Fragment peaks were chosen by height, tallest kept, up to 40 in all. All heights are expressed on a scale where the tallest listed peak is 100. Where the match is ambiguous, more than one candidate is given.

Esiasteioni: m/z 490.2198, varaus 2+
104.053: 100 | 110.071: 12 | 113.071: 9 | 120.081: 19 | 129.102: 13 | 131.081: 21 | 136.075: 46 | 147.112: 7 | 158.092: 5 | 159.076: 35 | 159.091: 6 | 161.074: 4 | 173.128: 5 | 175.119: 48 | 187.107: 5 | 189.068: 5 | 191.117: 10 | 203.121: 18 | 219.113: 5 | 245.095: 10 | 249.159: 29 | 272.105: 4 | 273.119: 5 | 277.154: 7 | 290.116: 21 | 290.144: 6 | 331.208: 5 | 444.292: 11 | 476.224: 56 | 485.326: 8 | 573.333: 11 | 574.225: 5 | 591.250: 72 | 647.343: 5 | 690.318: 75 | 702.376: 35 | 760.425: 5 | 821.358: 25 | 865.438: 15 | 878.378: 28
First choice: TGMVDWDR [confident]
Formula: C41H62N12O14S
Calculated monoisotopic mass: 978.4229 Da
Precursor mass error: +2.2 ppm
Backbone bonds with an ion: 7 of 7
Protein: Fimbrin (LOC116306387, A0A6P8J2J9)
Protein positions: 470-477
Observed mass: 978.425 Da
Peak annotations:
104.053: 100 immonium M | 110.071: 12 unknown | 113.071: 9 unknown | 120.081: 19 unknown | 129.102: 13 unknown | 131.081: 21 a2 | 136.075: 46 unknown | 147.112: 7 unknown | 158.092: 5 y1-NH3 | 159.076: 35 b2 | 159.091: 6 immonium W | 161.074: 4 int(GM-CO) | 173.128: 5 unknown | 175.119: 48 y1 | 187.107: 5 unknown | 189.068: 5 int(GM) | 191.117: 10 unknown | 203.121: 18 unknown | 219.113: 5 unknown | 245.095: 10 unknown | 249.159: 29 unknown | 272.105: 4 b3-H2O | 273.119: 5 y2-NH3 | 277.154: 7 unknown | 290.116: 21 b3 | 290.144: 6 y2 | 331.208: 5 unknown | 444.292: 11 unknown | 476.224: 56 y3 | 485.326: 8 unknown | 573.333: 11 unknown | 574.225: 5 y4-NH3 | 591.250: 72 y4 | 647.343: 5 unknown | 690.318: 75 y5 | 702.376: 35 unknown | 760.425: 5 unknown | 821.358: 25 y6 | 865.438: 15 unknown | 878.378: 28 y7

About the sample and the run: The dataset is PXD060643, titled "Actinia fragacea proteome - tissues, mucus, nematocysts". The origin of the sample is Actinia fragacea. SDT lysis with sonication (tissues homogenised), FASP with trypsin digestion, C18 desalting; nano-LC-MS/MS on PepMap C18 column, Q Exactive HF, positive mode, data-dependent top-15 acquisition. Sample details: material: nematocysts; extract: SDT buffer protein extract, trypsin digest. The digest was prepared with trypsin. Acquisition was done on Q Exactive HF.